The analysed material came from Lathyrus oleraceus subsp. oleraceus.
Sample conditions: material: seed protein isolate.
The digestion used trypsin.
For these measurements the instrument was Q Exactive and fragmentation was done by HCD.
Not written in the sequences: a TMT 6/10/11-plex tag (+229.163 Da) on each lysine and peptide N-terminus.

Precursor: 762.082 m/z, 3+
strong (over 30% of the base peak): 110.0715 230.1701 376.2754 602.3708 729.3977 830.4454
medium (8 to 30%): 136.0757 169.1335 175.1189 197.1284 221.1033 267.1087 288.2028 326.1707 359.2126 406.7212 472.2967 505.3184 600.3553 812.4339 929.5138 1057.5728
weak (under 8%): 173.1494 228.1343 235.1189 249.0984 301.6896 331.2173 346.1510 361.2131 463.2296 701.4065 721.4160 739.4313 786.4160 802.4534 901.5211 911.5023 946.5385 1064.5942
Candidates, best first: {"ELQETVQYPVEHPEK": "confident"}
Modified residues: only the fixed ones; Elemental formula: C97[13C]8H164N22[15N]2O32; Calculated monoisotopic mass: 2283.2153 Da; Explained intensity: 91%; Measured neutral mass: 2283.224 Da
Fragment assignments: 602.37 y3, 230.17 whole tag, 376.28 y1, 110.07 imm. H, 830.45 b5, 729.40 b4, 136.08 imm. Y, 600.36 b3, 359.21 b1, 812.43 b5-H2O, 1057.57 b7, 472.30 b2, 929.51 b6, 169.13 internal-PV-CO, 505.32 y2, 197.13 internal-PV, 326.17 internal-PVE, 267.11 internal-EH, 911.50 b6-H2O, 361.21 y4-H2O(2+), 331.22 a1, 249.10 internal-EH-H2O, 802.45 a5, 739.43 y4, 701.41 a4, 463.23 internal-PVEH, 1064.59 y7, 301.69 y3(2+), 901.52 a6, 721.42 y4-H2O, 228.13 internal-VQ, 235.12 internal-HP